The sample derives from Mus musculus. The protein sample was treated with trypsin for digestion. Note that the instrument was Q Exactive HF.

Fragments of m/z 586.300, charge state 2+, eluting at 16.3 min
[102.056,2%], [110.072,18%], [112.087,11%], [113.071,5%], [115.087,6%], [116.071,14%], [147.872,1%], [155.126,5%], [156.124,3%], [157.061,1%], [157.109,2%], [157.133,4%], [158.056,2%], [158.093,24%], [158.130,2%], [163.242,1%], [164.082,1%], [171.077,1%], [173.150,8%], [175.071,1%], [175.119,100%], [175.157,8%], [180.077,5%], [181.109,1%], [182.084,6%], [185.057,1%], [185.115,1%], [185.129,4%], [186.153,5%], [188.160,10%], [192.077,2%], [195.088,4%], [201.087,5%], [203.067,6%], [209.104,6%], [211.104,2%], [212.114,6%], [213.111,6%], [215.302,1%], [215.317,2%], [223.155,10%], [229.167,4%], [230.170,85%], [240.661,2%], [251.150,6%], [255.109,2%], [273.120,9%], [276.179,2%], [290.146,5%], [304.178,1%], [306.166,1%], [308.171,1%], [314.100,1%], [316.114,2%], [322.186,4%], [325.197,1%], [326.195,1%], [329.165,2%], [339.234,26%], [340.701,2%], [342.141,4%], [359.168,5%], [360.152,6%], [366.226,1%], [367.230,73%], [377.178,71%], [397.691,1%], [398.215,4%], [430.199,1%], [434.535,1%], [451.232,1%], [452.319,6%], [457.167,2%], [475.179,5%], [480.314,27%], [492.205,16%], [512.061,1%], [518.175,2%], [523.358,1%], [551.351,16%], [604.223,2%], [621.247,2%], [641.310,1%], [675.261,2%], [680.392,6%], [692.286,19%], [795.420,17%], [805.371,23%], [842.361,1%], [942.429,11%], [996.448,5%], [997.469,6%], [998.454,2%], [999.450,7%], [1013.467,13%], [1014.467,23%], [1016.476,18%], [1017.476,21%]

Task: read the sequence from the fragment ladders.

Taking the precursor at m/z 586.300 with its charge of 2+, we get a neutral mass of 1170.585 Da.

Reading from the C-terminal end, the y series starts at water plus a proton (19.018):
y1 175.119: +156.101 = R
y2 290.146: +115.027 = D
y3 377.178: +87.032 = S
y4 492.205: +115.027 = D
y5 621.247: +129.042 = E
y6 692.286: +71.039 = A
y7 805.371: +113.085 = L/I
Final y -> MH+: 366.22 = H with the terminal +229.16

We read the b series from the N-terminus, starting from a proton (1.007):
b1 367.230: +366.223 = H with the terminal +229.16
b2 480.314: +113.084 = L/I
b3 551.351: +71.037 = A
b4 680.392: +129.041 = E
b5 795.420: +115.028 = D
From the last b ion to the whole peptide (MH+, less water): 358.16 = a gap that this step does not resolve

For the matched peptide, [TMT6plex]-HIAEDSDR, the calculated mass is 1170.583 Da. The masses do not tell L from I, so that choice is not read from the ladders.

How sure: 0.99
Marked peaks: 102.056 [Imm-E]; 110.072 [Imm-H]; 112.087 [Imm-R-NH3]; 157.109 [y1-H2O]; 157.133 [int(IA-CO)]; 158.093 [y1-NH3]; 175.071 [int(DS-CO)]; 175.119 [y1]; 185.057 [int(DS-H2O)]; 185.129 [int(IA)]; 201.087 [int(AE)]; 203.067 [int(DS)]; 230.170 [tag ion]; 273.120 [y2-NH3]; 290.146 [y2]; 316.114 [int(AED)]; 339.234 [a1]; 340.701 [b4^2]; 359.168 [y3-H2O]; 360.152 [y3-NH3]; 367.230 [b1]; 377.178 [y3]; 398.215 [b5^2]; 452.319 [a2]; 475.179 [y4-NH3]; 480.314 [b2]; 492.205 [y4]; 523.358 [a3]; 551.351 [b3]; 604.223 [y5-NH3]; 621.247 [y5]; 675.261 [y6-NH3]; 680.392 [b4]; 692.286 [y6]; 795.420 [b5]; 805.371 [y7]